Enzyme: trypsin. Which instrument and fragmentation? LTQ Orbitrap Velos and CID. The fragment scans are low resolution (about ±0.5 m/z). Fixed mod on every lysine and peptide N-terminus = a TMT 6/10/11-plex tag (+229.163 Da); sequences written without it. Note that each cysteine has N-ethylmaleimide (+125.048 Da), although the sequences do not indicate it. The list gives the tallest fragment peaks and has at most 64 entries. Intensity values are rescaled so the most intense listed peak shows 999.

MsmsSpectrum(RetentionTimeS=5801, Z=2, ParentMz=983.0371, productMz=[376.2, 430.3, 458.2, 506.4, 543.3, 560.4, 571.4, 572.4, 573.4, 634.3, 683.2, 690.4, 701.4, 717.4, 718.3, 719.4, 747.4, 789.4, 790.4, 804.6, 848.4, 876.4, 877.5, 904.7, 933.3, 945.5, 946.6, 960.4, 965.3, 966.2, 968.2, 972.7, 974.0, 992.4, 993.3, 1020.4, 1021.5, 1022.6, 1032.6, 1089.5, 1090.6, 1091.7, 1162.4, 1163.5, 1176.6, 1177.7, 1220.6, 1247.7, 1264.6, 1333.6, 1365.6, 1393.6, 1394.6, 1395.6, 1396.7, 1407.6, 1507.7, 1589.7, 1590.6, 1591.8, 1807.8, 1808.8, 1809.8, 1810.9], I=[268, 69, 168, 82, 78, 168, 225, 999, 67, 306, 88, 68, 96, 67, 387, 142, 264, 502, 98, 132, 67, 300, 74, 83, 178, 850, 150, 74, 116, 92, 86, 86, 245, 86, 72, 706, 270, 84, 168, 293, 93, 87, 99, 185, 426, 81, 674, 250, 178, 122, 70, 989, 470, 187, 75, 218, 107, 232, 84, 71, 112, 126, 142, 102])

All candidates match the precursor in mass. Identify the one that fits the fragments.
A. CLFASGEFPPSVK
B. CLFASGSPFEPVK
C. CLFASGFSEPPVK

B, peptide CLFASGSPFEPVK. For the b and y ions, the match counts are 14 for A, 20 for B and 16 for C.

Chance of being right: 99%
Fragment assignments: 572.4 y3+, 1393.6 b10+, 945.5 y6+, 1020.4 b7+, 789.4 b4+, 1176.6 y9+, 718.3 b3+, 876.4 b5+, 1089.5 y8+, 1021.5 b7+ 13C, 376.2 y1+, 1247.7 y10+, 974.0 p-H2O++, 1589.7 b12+, 571.4 b2+, 1264.6 b9+, 458.2 b1+, 1032.6 y7+, 946.6 y6+ 13C, 719.4 b3+ 13C, 1507.7 y12+, 790.4 b4+ 13C, 701.4 y4+, 1090.6 y8+ 13C, 992.4 a7+, 1590.6 b12+ 13C, 1177.7 y9+ 13C, 543.3 a2+, 877.5 b5+ 13C, 1365.6 a10+, 430.3 a1+, 690.4 a3+, 573.4 y3+ 13C